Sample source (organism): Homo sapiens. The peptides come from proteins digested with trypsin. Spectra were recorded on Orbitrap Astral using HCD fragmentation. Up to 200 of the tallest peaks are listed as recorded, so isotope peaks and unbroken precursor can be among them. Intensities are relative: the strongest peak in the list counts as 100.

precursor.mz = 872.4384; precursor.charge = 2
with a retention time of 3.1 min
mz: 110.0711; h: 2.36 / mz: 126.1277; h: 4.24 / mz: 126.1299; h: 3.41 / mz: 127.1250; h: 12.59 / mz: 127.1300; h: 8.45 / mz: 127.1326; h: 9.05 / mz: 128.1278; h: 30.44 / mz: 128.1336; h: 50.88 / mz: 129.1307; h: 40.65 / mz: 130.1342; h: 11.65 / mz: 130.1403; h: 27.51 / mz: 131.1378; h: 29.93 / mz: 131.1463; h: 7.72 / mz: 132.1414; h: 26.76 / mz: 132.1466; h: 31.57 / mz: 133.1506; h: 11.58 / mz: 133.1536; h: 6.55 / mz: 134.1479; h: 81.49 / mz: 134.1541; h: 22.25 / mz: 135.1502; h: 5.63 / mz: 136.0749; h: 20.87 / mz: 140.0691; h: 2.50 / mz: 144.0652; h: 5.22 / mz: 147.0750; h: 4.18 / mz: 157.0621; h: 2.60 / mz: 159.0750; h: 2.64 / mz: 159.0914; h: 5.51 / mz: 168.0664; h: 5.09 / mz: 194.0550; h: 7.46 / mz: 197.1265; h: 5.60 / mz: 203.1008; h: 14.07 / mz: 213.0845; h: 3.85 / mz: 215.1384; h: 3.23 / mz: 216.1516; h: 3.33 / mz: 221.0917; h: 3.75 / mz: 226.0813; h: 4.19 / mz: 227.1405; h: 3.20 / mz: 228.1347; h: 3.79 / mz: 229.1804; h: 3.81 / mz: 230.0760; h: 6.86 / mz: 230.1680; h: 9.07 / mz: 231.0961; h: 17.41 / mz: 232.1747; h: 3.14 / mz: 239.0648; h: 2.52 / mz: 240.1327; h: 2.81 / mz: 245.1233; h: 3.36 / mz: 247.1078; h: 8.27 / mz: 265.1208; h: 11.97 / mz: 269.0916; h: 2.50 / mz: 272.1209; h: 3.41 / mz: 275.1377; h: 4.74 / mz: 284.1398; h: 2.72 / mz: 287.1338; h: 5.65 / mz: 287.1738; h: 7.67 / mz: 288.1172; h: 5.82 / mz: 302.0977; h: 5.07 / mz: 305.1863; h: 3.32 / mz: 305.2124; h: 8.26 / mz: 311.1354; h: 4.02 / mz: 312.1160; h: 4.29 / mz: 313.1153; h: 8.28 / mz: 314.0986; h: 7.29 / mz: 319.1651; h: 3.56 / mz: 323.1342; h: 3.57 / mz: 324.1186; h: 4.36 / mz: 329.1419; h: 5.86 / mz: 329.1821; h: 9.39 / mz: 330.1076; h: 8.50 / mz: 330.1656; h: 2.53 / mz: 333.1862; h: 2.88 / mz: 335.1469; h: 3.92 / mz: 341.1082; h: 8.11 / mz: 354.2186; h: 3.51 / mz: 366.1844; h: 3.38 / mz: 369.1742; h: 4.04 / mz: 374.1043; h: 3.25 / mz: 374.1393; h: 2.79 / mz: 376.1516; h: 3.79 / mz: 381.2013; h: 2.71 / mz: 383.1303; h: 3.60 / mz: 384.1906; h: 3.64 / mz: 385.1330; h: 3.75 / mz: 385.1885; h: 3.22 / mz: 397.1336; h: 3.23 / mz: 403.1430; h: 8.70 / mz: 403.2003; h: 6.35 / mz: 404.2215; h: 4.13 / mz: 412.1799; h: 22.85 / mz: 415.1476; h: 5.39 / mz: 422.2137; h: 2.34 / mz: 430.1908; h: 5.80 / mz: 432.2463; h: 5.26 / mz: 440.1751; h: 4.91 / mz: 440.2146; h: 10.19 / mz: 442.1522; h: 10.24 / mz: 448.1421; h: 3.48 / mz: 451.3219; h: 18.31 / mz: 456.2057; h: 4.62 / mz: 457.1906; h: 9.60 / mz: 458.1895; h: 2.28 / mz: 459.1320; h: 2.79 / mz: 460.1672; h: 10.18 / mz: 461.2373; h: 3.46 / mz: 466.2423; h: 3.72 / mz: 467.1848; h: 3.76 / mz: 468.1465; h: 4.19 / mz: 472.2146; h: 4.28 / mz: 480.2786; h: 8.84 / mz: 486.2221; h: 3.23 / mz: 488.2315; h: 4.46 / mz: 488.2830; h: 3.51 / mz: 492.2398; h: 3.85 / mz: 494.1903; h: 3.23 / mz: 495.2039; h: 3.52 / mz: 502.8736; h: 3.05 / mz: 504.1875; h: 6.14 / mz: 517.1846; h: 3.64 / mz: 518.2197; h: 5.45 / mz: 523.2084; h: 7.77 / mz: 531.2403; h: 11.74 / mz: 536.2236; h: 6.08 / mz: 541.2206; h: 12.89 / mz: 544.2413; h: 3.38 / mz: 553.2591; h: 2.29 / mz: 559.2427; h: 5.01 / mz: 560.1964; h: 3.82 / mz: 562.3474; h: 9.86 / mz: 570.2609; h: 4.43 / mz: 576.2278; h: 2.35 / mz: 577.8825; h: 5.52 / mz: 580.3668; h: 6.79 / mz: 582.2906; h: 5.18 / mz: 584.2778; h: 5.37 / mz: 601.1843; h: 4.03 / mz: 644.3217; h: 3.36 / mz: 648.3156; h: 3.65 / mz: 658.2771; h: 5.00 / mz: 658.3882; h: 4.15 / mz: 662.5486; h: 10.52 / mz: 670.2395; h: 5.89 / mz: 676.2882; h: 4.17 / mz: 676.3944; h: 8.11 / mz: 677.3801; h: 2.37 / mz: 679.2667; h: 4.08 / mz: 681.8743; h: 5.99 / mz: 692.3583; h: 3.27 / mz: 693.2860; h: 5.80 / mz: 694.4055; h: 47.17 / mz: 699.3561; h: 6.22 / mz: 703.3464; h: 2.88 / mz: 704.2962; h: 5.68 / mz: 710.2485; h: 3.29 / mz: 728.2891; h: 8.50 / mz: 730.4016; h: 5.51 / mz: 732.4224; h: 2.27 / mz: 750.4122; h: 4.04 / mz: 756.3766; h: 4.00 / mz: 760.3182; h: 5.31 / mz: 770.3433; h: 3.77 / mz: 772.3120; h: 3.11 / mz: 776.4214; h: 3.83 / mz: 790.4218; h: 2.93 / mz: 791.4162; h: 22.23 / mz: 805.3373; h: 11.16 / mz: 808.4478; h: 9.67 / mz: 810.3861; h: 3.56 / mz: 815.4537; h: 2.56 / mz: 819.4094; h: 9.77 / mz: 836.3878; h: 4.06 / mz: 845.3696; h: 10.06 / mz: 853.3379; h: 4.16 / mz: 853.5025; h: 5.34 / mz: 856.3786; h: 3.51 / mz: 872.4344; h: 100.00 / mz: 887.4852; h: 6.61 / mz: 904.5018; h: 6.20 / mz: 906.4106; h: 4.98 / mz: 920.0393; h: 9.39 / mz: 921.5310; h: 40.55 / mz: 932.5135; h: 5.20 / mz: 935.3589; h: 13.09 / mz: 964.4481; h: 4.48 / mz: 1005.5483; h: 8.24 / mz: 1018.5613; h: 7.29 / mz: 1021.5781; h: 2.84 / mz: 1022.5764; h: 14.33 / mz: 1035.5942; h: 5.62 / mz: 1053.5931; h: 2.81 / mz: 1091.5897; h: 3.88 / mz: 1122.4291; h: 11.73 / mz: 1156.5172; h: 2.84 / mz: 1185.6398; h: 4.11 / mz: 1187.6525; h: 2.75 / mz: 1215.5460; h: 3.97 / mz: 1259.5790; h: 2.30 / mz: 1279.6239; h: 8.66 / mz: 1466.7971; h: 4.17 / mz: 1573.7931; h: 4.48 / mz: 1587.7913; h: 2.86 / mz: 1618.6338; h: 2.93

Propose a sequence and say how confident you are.
TEGDGVYTLNNEK[TMTpro]
Confidence in the match: firm, 99%

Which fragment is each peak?
126.1277 [reporter]; 126.1299 [reporter]; 127.1250 [reporter]; 127.1300 [reporter]; 127.1326 [reporter]; 128.1278 [reporter]; 128.1336 [reporter]; 129.1307 [reporter]; 130.1342 [reporter]; 130.1403 [reporter]; 131.1378 [reporter]; 131.1463 [reporter]; 132.1414 [reporter]; 132.1466 [reporter]; 133.1506 [reporter]; 133.1536 [reporter]; 134.1479 [reporter]; 134.1541 [reporter]; 135.1502 [reporter]; 136.0749 [Imm-Y]; 203.1008 [a2]; 213.0845 [b2-H2O]; 230.0760 [int GDG]; 231.0961 [b2]; 288.1172 [b3]; 302.0977 [int EGD]; 305.2124 [cleaved tag]; 329.1821 [int TLN]; 385.1330 [b4-H2O]; 403.1430 [b4]; 442.1522 [b5-H2O]; 451.3219 [y1]; 460.1672 [b5]; 531.2403 [a6]; 541.2206 [b6-H2O]; 559.2427 [b6]; 562.3474 [y2-H2O]; 580.3668 [y2]; 676.3944 [y3-H2O]; 677.3801 [y3-NH3]; 694.4055 [y3]; 704.2962 [b7-H2O]; 790.4218 [y4-H2O]; 791.4162 [y4-NH3]; 805.3373 [b8-H2O]; 808.4478 [y4]; 872.4344 [precursor^2]; 904.5018 [y5-NH3]; 921.5310 [y5]; 1005.5483 [y6-NH3]; 1022.5764 [y6]; 1185.6398 [y7]

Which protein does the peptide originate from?
Haptoglobin (HP, P00738), residues 119 to 131.

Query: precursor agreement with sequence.
Calculated m/z 872.4397 implies an error of -1.4 ppm.